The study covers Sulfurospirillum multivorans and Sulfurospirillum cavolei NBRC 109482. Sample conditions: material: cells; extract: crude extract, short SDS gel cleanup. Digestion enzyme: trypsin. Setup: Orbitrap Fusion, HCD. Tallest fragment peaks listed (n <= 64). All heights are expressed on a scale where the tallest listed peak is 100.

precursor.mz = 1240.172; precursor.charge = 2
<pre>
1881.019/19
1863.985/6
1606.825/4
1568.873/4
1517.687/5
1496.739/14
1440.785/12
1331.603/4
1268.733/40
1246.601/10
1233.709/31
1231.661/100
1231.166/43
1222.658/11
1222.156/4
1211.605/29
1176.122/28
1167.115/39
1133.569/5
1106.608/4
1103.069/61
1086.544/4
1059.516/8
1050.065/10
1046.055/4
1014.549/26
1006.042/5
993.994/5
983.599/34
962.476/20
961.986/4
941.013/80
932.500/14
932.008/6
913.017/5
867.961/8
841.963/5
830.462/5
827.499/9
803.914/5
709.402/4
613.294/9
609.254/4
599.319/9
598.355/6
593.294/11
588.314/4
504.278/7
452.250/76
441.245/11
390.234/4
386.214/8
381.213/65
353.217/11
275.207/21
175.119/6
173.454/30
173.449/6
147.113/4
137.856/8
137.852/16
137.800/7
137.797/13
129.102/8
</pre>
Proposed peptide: IN(-nh3)GLAFPTNKGDGLDRPILNDKK [0.70] or other [0.30]
Precursor neutral mass: 2478.329 Da
Explained peaks: 129.102: y1-H2O, 147.113: y1, 275.207: y2, 353.217: a4, 381.213: b4, 390.234: y3, 441.245: PTNK internal, 452.250: b5, 504.278: y4, 599.319: b6, 613.294: PTNKGD internal, 827.499: y7, 841.963: y15²⁺, 932.500: y17-NH3²⁺, 941.013: y17²⁺, 983.599: y8, 1006.042: y18-NH3²⁺, 1014.549: y18²⁺, 1050.065: y19²⁺, 1103.069: b21²⁺, 1106.608: y20²⁺, 1167.115: b22²⁺, 1211.605: b12, 1231.166: parent-H2O²⁺, 1231.661: parent-NH3²⁺, 1268.733: y11, 1440.785: y13, 1496.739: b15, 1568.873: y14, 1863.985: y17-NH3, 1881.019: y17